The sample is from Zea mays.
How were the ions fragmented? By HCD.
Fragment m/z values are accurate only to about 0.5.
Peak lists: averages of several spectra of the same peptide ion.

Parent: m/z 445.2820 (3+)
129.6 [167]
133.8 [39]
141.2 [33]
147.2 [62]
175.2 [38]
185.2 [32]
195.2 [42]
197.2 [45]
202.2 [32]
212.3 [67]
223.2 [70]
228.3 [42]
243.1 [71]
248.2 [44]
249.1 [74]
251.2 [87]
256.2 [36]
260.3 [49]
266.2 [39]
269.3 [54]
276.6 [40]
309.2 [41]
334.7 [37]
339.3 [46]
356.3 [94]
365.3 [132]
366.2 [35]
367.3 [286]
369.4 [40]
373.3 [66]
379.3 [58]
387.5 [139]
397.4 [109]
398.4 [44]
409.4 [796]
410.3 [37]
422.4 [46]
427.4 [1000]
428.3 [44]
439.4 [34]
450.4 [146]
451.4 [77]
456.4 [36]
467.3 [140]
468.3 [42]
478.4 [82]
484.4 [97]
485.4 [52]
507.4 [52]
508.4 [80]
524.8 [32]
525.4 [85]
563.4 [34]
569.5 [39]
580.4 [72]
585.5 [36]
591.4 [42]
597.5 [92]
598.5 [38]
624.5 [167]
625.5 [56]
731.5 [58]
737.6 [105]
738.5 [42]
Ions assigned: y(1)+ +K = 147.2 | y(2)+ +I = 260.3 | y(3)+ +H = 397.4 | y(4)+ +Q = 525.4 | y(5)+ +V = 624.5 | y(6)+ +L = 737.6 | y(6)++ = 369.4 | y(9)+++ +NQI = 365.3 | b(3)+ +KLN = 356.3 | b(4)+ +Q = 484.4 | b(5)+ +I = 597.5 | y(3)-H2O+ = 379.3 | y(4)-NH3+ = 508.4 | b(3)-NH3+ = 339.3 | b(4)-NH3+ = 467.3 | b(4)-NH3+ M+1 = 468.3 | b(5)+ M+1 = 598.5 | y(5)+ M+1 = 625.5 | y(6)+ M+1 = 738.5
Putative peptide: KLNQILVQHIK
ID confidence: near certain
Stretches of unproven order: K1-L2